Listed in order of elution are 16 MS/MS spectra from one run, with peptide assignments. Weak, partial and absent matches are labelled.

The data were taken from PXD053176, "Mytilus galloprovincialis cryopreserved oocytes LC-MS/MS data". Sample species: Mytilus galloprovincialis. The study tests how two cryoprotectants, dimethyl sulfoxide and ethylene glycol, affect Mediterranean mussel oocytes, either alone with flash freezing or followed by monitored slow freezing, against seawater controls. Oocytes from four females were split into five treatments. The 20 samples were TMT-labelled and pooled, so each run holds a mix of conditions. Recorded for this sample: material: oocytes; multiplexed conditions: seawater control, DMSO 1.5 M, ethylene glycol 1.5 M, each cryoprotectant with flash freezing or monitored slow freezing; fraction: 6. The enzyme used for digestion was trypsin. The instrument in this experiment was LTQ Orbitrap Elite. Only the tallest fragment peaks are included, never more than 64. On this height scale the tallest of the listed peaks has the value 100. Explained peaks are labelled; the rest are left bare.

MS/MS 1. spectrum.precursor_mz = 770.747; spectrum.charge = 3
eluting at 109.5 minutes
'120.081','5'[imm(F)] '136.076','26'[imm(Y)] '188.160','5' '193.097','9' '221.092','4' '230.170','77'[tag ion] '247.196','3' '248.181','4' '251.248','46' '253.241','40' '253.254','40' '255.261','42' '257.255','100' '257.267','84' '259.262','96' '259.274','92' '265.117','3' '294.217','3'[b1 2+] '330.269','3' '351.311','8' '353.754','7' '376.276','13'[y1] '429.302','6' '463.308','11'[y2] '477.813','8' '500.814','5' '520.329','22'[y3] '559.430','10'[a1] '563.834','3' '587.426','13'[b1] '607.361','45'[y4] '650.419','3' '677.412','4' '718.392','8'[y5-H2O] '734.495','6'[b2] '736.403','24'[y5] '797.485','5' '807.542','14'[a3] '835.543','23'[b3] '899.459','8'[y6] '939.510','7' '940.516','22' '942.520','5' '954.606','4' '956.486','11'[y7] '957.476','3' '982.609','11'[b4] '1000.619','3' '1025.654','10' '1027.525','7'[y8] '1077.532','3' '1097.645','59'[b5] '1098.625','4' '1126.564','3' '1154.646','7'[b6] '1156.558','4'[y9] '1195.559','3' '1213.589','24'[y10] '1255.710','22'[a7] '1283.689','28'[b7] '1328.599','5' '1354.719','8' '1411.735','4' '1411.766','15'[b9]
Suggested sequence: (tmt)-K(tmt)FTFN(deam)GEAGYESGSK(tmt) (99%)
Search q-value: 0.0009
Source protein: Uncharacterized protein (MGAL_10B007857, A0A8B6DKJ4)
Position in protein: 131-145
Neutral mass: 2309.219 Da
Order taken from the database: none

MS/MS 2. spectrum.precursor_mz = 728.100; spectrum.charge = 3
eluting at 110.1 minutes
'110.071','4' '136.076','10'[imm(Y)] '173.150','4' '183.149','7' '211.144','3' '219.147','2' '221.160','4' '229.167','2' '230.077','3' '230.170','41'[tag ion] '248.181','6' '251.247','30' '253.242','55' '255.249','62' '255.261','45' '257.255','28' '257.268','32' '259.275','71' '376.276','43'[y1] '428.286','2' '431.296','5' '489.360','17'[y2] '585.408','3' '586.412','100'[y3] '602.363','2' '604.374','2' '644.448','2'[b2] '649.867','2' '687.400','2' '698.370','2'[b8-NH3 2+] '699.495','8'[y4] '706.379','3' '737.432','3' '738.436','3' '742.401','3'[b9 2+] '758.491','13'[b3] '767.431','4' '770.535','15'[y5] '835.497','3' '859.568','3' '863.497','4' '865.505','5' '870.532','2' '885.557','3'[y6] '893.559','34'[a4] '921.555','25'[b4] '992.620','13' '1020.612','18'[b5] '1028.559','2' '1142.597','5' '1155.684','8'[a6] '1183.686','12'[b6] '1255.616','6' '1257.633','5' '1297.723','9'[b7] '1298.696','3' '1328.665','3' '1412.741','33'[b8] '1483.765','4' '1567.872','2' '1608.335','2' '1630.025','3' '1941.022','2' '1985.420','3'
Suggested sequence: (tmt)-GK(tmt)NYVYNN(deam)AIPIK(tmt) (98%)
Source protein: Niemann-Pick C2 protein (MGAL_10B001793, A0A8B6F0S7)
Position in protein: 106-118
Neutral mass: 2181.278 Da
Order taken from the database: G1-K2

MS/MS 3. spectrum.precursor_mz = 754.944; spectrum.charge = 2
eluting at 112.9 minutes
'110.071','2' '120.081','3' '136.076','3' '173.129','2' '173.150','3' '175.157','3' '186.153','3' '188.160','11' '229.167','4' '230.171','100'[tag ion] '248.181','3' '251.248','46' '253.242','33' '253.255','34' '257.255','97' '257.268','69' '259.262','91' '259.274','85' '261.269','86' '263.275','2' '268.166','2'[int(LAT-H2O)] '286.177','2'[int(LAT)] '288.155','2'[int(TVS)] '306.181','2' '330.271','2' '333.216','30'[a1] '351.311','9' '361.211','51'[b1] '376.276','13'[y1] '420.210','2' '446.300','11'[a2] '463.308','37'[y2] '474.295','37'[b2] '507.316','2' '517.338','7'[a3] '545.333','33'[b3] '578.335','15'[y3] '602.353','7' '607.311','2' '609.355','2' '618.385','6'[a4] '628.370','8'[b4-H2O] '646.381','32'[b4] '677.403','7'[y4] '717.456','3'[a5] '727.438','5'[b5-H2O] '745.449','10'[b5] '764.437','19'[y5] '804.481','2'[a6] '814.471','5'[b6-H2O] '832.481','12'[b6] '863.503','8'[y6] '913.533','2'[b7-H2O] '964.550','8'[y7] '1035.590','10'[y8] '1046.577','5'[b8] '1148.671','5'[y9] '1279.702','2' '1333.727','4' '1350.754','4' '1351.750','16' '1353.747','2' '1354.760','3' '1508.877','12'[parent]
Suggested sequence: (tmt)-MLATVSVDSK(tmt) (99%)
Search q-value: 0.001
Source protein: Vitellogenin domain-containing protein (MGAL_10B068583, A0A8B6DJL7)
Position in protein: 924-933
Neutral mass: 1507.873 Da
Order taken from the database: none

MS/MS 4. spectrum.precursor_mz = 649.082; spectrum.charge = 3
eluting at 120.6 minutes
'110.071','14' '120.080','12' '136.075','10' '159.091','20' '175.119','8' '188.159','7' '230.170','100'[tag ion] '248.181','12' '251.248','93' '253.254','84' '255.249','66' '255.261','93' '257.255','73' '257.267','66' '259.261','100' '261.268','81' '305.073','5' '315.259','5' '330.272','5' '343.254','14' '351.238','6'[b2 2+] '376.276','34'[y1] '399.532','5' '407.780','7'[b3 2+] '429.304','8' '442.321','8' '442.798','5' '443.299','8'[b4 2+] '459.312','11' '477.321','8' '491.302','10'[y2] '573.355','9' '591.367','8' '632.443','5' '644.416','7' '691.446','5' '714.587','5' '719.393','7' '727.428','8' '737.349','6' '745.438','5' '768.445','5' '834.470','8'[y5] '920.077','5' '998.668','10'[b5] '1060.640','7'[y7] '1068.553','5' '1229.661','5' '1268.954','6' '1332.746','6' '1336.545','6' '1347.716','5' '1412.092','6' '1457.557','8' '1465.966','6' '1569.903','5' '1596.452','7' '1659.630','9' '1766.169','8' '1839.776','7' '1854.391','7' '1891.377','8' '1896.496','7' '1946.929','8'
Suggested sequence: (tmt)-K(tmt)NIALITEIDK(tmt) (80%)
Neutral mass: 1944.224 Da

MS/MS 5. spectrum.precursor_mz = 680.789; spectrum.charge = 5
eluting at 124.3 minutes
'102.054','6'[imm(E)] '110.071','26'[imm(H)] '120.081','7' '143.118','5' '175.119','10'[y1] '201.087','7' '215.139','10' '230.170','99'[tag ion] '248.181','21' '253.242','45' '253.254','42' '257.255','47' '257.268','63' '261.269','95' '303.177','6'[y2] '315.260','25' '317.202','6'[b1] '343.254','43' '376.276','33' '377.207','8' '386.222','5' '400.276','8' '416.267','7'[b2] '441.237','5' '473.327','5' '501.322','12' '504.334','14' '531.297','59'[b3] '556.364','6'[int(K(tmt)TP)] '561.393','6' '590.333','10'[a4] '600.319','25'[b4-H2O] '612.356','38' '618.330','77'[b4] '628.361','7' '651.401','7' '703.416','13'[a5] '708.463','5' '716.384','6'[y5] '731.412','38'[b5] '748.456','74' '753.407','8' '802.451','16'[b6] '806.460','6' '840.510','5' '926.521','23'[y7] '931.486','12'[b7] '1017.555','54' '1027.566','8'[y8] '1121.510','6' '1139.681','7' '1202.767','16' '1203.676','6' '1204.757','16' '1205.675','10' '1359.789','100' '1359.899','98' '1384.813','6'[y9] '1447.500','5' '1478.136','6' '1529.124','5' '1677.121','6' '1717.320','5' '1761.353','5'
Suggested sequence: (tmt)-SVDSLAEIEEQEK(tmt)VK(tmt)TPLYHIQR (75%)
Neutral mass: 3398.909 Da

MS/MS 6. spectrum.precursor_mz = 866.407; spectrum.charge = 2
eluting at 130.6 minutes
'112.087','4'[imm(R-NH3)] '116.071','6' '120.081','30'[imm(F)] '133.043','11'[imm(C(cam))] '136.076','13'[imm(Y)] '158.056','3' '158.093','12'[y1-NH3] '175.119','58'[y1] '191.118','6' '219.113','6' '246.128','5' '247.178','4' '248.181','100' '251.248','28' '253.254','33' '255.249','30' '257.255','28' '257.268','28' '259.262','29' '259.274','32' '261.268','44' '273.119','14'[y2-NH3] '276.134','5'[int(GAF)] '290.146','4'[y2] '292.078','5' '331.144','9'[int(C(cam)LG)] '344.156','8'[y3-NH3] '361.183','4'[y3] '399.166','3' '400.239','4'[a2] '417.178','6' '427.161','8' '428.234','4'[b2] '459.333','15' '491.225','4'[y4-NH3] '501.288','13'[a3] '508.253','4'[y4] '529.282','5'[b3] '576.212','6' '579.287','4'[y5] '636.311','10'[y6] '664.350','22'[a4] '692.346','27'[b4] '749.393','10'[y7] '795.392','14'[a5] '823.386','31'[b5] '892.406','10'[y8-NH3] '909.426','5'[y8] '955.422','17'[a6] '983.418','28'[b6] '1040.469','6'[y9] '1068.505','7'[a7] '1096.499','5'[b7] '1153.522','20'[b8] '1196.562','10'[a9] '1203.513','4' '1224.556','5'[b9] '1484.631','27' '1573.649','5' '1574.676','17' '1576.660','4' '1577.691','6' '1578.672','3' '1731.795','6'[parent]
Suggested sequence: (tmt)-Q(-nh3)STYMC(cam)LGAFADR (70%)
Neutral mass: 1730.799 Da

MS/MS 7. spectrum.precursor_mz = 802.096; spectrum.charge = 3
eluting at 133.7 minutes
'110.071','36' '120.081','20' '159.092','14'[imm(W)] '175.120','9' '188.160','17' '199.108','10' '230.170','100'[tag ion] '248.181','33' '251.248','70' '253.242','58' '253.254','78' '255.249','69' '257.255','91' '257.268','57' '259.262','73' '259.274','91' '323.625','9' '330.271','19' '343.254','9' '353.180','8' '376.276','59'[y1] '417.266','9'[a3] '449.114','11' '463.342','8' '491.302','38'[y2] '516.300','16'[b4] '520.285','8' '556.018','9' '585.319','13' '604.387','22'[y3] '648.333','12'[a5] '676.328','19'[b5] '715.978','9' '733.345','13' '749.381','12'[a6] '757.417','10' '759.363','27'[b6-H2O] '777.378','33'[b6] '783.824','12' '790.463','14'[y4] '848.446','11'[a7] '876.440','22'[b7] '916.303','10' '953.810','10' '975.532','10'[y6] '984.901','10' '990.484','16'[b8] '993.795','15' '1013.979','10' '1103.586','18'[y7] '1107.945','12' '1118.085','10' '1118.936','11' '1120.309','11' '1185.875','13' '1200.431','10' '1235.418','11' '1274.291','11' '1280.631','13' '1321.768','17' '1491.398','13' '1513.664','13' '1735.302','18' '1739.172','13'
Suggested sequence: (tmt)-SGAAC(cam)TVNPTLQNAWLDK(tmt) (99%)
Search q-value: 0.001
Source protein: Tetraspanin-18 (MGAL_10B049600, A0A8B6H2G9)
Position in protein: 209-226
Neutral mass: 2403.266 Da
Order taken from the database: S1-A4, P9-L11, N13-A14

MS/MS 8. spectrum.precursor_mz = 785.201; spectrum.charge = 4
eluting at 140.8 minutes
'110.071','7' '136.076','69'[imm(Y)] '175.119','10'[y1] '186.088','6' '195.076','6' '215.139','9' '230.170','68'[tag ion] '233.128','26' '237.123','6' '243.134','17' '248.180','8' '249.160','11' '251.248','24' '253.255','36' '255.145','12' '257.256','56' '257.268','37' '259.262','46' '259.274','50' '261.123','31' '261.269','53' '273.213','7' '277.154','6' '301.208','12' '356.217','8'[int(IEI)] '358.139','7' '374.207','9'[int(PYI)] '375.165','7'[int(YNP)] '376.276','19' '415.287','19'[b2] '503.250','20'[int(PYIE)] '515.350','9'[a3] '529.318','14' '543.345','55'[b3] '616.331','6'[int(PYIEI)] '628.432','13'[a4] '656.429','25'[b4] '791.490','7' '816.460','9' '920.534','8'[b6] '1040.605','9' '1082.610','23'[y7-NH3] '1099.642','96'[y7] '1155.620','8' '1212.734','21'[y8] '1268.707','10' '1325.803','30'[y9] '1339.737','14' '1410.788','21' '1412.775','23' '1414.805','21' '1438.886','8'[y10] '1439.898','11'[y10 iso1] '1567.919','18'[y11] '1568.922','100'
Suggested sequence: K(tmt)GQLYTYNPYIEIIIPNK(tmt)ENIR (75%); else (tmt)-KGQLYTYNPYIEIIIPNK(tmt)ENIR (10%)
Source protein: Vitellogenin domain-containing protein (MGAL_10B076141, A0A8B6HLJ4)
Position in protein: 1076-1097
Neutral mass: 3136.775 Da

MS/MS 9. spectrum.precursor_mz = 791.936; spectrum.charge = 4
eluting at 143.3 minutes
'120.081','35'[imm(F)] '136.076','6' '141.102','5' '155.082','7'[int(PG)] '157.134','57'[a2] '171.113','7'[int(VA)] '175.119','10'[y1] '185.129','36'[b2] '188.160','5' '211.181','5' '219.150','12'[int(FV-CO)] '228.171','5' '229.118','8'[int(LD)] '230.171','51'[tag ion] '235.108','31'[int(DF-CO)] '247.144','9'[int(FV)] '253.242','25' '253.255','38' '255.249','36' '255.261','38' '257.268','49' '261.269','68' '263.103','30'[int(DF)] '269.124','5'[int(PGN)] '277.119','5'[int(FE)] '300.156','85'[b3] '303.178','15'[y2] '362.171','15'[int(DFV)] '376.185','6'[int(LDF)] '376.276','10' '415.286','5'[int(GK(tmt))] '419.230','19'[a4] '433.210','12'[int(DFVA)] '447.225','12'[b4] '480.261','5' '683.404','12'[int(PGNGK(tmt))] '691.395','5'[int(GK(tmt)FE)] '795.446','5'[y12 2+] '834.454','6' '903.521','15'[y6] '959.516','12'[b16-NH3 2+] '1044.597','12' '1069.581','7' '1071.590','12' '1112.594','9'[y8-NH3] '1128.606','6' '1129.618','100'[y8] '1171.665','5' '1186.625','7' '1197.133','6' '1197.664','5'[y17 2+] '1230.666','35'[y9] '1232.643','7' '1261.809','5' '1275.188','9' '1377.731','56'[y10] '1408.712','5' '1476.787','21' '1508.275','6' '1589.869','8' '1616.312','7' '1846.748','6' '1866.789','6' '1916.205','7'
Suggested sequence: ALDFVAPGNGK(tmt)FELVFTPEGGK(tmt)EQR (99%)
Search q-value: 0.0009
Neutral mass: 3163.715 Da
Order taken from the database: A1-L2, V5-G8, N9-E13, L14-V15, P18-E19, G20-E23

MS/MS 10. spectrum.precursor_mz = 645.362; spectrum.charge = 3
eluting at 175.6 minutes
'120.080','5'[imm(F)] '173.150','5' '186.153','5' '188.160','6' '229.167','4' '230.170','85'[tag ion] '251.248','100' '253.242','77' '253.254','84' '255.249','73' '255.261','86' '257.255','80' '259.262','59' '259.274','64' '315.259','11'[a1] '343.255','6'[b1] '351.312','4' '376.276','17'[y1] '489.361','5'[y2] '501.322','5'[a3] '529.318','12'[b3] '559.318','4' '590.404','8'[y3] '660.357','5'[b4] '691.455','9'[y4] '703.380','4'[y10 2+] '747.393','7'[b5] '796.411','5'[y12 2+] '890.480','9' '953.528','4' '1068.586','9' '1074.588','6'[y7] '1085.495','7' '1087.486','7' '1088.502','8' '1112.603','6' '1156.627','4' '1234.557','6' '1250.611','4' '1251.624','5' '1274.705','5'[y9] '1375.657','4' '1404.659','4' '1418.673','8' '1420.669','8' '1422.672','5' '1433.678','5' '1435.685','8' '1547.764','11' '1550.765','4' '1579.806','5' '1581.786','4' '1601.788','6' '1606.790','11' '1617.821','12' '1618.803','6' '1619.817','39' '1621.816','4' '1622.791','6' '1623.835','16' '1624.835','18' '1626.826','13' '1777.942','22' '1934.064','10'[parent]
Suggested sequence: (tmt)-LGEMSIVFDTTLK(tmt) with a sodium ion in place of a proton (+21.982 Da) (unlocalised) (40%)
Neutral mass: 1933.064 Da

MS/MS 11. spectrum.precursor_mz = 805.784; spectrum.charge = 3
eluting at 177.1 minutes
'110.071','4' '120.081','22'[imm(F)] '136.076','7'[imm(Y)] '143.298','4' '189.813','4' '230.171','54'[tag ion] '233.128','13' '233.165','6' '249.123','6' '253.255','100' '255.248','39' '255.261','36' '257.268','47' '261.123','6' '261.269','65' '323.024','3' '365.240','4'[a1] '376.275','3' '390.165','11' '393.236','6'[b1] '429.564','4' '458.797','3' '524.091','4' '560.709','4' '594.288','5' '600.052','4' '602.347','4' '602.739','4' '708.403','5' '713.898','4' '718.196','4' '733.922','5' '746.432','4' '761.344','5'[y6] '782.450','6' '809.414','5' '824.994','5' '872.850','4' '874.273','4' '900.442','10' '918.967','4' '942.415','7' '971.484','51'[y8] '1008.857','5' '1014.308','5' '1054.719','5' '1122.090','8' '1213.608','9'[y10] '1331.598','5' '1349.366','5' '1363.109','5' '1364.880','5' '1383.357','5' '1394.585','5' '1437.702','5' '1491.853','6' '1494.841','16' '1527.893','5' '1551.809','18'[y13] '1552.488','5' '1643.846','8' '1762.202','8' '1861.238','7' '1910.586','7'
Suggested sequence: (tmt)-YNK(tmt)PQILEPIPYEFIA with a sodium ion in place of a proton (+21.982 Da); the site is not settled (35%)
Neutral mass: 2414.330 Da

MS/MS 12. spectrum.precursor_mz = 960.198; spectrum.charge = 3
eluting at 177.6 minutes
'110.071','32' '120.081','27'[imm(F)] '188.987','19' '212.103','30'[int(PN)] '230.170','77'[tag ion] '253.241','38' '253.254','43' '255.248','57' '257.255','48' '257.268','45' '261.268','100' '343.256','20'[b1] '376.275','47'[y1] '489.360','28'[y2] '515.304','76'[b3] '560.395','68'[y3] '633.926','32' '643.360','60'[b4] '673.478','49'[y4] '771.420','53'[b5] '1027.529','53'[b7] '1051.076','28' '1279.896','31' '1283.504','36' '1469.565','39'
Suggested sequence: (tmt)-IGN(deam)QQQQLAFGYDPNTSLLAIK(tmt) (85%)
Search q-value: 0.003
Source protein: Neutral alpha-glucosidase AB (MGAL_10B088361, A0A8B6E2Z9)
Position in protein: 902-923
Neutral mass: 2877.572 Da
Order taken from the database: G2-N3, L8-L18

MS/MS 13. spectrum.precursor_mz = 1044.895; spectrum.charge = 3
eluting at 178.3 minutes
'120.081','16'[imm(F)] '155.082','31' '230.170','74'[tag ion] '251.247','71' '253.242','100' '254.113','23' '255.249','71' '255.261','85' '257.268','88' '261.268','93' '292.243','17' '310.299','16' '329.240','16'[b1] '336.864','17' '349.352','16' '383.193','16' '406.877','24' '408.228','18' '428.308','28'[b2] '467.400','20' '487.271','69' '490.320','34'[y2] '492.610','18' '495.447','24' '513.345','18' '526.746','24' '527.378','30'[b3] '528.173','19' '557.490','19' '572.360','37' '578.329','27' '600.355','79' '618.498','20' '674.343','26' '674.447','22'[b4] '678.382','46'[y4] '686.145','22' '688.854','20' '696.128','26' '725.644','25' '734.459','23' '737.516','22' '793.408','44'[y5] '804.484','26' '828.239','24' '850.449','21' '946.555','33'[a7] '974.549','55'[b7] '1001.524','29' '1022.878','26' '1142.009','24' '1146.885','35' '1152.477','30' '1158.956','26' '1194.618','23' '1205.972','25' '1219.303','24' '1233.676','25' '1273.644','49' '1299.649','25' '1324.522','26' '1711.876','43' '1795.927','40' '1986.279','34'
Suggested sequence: (tmt)-VVVFEGNPGIDTIANSPSSLLN(deam)GMNK(tmt) (70%)
Neutral mass: 3131.663 Da

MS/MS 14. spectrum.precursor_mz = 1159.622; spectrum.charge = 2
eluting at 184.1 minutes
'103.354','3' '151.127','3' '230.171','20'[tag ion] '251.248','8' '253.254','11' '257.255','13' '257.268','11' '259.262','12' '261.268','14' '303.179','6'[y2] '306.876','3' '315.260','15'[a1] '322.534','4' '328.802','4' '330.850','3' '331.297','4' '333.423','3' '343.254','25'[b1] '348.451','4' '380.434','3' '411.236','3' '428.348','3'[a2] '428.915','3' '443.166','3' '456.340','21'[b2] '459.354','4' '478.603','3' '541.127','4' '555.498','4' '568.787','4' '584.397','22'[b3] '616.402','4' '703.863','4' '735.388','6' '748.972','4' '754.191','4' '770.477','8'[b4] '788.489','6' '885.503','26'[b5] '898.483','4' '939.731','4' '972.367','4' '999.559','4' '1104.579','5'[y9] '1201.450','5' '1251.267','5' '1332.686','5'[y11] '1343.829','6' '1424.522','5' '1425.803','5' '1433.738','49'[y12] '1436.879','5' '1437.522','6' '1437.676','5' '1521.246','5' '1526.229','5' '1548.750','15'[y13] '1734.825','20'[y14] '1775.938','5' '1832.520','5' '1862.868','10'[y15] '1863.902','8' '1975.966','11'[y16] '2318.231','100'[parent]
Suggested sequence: (tmt)-LIQWN(deam)TVEINFGQLEQR (99%)
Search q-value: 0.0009
Source protein: Uncharacterized protein (MGAL_10B060635, A0A8B6GB76)
Position in protein: 119-135
Neutral mass: 2317.229 Da
Order taken from the database: V7-E8, I9-E15, Q16-R17

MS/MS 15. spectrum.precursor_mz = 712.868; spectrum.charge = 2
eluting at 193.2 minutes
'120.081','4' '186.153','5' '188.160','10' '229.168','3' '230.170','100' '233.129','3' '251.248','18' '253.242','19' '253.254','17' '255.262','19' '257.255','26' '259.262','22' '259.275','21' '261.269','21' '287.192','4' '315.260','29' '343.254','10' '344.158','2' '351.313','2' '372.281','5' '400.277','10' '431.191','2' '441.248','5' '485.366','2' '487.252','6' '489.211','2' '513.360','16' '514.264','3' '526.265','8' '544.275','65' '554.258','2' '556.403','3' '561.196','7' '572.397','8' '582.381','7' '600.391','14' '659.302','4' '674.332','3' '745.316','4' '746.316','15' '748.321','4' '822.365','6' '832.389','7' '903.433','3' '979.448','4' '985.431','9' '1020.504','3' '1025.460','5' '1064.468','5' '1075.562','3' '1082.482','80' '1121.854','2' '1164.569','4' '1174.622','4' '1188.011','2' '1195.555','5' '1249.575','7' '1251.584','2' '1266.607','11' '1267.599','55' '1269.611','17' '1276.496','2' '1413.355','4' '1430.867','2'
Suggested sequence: no reliable match
Neutral mass: 1423.721 Da

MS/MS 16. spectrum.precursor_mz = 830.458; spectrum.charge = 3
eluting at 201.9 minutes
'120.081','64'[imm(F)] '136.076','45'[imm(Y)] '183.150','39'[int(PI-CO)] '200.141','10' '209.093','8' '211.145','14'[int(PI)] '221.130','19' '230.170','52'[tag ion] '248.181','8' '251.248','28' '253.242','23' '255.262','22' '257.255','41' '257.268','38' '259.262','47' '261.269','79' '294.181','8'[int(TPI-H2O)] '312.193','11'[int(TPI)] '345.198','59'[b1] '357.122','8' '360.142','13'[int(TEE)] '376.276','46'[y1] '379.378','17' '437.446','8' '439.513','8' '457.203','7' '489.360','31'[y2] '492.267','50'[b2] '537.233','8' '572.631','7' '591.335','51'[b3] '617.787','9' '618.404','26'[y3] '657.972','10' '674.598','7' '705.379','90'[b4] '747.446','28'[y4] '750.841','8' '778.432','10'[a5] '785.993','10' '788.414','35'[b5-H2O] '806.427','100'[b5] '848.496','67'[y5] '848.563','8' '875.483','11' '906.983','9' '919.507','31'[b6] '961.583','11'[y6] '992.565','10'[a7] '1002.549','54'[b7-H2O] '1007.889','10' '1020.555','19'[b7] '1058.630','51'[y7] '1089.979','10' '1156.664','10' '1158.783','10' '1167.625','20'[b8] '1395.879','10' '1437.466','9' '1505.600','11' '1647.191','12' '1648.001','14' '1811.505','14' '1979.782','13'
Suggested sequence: (tmt)-N(deam)FVNTLTFYTPITEELK(tmt) (99%)
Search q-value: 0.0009
Source protein: VWFD domain-containing protein (MGAL_10B075027, A0A8B6DL53)
Position in protein: 9-25
Neutral mass: 2488.352 Da
Order taken from the database: Y9-T10